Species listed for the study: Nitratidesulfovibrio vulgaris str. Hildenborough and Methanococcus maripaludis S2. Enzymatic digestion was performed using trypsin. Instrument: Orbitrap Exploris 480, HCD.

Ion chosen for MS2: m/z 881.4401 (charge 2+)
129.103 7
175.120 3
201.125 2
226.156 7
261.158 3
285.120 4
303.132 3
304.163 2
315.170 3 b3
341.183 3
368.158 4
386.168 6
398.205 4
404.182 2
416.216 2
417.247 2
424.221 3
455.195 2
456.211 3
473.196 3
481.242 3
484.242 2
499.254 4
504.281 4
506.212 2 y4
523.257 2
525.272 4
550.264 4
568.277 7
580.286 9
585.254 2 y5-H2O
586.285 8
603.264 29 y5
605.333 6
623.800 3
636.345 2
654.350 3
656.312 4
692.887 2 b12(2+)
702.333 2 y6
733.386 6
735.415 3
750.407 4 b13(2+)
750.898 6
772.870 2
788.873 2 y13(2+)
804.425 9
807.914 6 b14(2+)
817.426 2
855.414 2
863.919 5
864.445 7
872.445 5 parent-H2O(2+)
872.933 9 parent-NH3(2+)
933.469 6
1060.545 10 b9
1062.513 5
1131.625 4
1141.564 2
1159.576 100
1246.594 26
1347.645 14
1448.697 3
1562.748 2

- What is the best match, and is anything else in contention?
    GKEEFIRAEVPKDDE, near certain, 98%

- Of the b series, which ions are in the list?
  b3, b9, b12, b13 and b14.